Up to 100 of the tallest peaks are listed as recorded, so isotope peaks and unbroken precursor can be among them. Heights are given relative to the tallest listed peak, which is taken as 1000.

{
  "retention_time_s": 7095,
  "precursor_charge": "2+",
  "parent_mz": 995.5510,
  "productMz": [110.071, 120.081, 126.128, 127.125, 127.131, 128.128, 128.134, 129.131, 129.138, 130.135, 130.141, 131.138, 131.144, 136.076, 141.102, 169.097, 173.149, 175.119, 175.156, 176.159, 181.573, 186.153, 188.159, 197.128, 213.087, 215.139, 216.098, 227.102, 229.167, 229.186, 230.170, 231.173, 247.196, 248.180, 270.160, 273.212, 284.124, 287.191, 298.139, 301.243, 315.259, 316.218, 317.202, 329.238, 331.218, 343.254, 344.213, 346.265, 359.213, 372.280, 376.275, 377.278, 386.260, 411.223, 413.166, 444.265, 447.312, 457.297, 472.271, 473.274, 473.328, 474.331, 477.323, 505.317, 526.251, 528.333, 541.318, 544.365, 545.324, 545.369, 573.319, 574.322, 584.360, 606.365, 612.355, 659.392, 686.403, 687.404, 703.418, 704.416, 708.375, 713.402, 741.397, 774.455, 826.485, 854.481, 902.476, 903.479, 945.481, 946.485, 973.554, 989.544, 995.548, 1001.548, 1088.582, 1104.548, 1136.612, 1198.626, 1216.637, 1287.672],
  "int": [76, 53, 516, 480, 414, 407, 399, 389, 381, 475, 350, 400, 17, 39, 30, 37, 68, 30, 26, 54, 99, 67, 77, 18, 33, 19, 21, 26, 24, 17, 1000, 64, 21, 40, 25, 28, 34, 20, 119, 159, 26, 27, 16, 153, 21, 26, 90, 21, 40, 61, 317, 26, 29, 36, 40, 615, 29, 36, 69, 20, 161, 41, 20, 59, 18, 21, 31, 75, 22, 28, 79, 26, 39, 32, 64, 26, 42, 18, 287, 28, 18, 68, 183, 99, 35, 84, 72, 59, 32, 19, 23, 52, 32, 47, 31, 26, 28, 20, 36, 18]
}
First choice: (tmt)-VDPAELFSQAPTEK(tmt)
Match confidence: 0.99
Could also be: none
Modifications: a TMT 6/10/11-plex tag on the N-terminus and a TMT 6/10/11-plex tag on K14
Chemical formula: C84[13C]8H146N18[15N]2O28
Monoisotopic mass: 1989.0825 Da
Precursor mass error: +2.5 ppm
Explained intensity: 80%
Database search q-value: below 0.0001
Protein match: DNA topoisomerase 3-beta-1 (Top3b, Q9Z321)
Organism: Mus musculus
Observed mass: 1989.087 Da
Residues the ladder does not order: none
Fragment assignments:
ion	m/z
immonium F	120.081
tag reporter	126.128
tag reporter	127.125
tag reporter	127.131
tag reporter	128.128
tag reporter	128.134
tag reporter	129.131
tag reporter	129.138
tag reporter	130.135
tag reporter	130.141
tag reporter	131.138
tag reporter	131.144
int. PA-CO	141.102
int. PA	169.097
int. DP	213.087
int. SQ	216.098
intact tag	230.170
intact tag M+1	231.173
int. DPA	284.124
int. PAE	298.139
a(1)	301.243
b(1)	329.238
y(1)	376.275
y(1) M+1	377.278
int. PAEL	411.223
int. DPAE	413.166
b(2)	444.265
y(2)	505.317
b(3)	541.318
a(4)	584.360
y(3)	606.365
b(4)	612.355
y(4)	703.418
y(4) M+1	704.416
a(5)	713.402
b(5)	741.397
y(5)	774.455
a(6)	826.485
b(6)	854.481
a(7)	973.554
y(7)	989.544
precursor^2	995.548
b(7)	1001.548
b(8)	1088.582
y(8)	1136.612
b(9)-H2O	1198.626
b(9)	1216.637
b(10)	1287.672

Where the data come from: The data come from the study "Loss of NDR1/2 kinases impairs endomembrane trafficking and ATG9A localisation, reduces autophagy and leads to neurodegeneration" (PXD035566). Sample from Mus musculus. Sample conditions: strain: C57BL/6J background; material: hippocampus; time: postnatal day 20; extract: total proteome (phospho-enrichment flow-through), high-pH reversed-phase fraction; tmt mix: 5 control and 5 Ndr1/2 double knockout hippocampi; fraction: high-pH fraction 4. The digest was prepared with trypsin. The instrument in this experiment was Orbitrap Eclipse; ions were fragmented by HCD.